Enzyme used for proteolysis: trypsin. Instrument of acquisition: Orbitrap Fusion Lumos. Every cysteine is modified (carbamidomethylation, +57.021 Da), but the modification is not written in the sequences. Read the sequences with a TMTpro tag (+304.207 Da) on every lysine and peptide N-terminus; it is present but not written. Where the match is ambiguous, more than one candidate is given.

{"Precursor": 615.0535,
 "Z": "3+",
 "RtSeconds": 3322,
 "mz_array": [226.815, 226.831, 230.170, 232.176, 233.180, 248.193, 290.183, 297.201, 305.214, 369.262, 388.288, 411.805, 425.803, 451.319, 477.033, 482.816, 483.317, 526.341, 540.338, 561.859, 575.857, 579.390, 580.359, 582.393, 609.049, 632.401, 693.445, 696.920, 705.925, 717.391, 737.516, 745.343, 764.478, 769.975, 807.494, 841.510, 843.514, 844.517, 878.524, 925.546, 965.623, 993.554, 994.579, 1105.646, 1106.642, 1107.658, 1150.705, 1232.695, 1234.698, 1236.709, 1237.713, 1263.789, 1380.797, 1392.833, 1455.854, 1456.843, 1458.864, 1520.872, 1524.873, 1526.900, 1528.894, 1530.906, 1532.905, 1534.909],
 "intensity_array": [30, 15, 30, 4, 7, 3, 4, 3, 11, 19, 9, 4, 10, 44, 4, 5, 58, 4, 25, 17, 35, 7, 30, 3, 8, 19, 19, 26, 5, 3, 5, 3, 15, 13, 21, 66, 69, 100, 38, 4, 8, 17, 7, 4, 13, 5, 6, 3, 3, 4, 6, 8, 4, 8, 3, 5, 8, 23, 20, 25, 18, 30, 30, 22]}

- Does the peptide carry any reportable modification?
  Nope.

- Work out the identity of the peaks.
  - 305.214: whole tag
- 369.262: b1++
- 425.803: b2++
- 451.319: y1
- 483.317: b3++
- 540.338: b4++
- 575.857: b5++
- 580.359: y2
- 609.049: p-H2O+++
- 632.401: b6++
- 693.445: y3
- 696.920: b7++
- 737.516: b1
- 764.478: y4
- 878.524: y5
- 965.623: b3
- 993.554: y6
- 1106.642: y7
- 1150.705: b5
- 1263.789: b6
- 1392.833: b7

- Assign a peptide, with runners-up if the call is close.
  KIDNALEK - 0.99

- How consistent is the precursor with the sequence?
  Theoretical m/z = 615.0538, thus error = -0.5 ppm.

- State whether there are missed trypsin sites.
  n = 1; after K1.

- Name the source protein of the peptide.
  Small ribosomal subunit protein uS19 (rpsS, Q6MJ18), residues 18 to 25.